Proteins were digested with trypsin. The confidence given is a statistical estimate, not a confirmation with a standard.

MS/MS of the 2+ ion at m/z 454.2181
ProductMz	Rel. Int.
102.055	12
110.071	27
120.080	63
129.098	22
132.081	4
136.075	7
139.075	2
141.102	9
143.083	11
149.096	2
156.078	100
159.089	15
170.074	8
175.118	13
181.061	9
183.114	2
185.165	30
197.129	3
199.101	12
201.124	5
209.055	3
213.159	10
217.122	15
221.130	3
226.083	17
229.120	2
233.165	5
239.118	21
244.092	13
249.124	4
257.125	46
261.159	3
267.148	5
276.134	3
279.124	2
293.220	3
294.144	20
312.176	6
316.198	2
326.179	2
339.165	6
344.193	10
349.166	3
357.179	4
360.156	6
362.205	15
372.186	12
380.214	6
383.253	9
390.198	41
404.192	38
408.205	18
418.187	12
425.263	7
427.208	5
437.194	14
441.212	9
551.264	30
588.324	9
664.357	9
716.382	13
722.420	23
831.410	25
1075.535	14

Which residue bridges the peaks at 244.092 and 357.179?
For a gap of 113.087, the match is leucine or isoleucine (L/I), with residue mass 113.084.

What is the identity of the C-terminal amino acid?
Histidine [H].

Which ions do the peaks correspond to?
156.078 = y1 +H, 257.125 = y2 +T, 404.192 = y3 +F, 551.264 = y4 +F, 276.134 = y4^2, 664.357 = y5 +L, 244.092 = b2 +EN, 357.179 = b3 +L, 239.118 = y2-H2O, 226.083 = b2-H2O, 339.165 = b3-H2O, 102.055 = a1, 221.130 = internal FT-CO, 233.165 = internal LF-CO, 249.124 = internal FT, 261.159 = internal LF, 110.071 = immonium H, 120.080 = immonium F

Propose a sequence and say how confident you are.
ENLFFTH
Estimated probability: 98%

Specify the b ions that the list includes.
b2 and b3.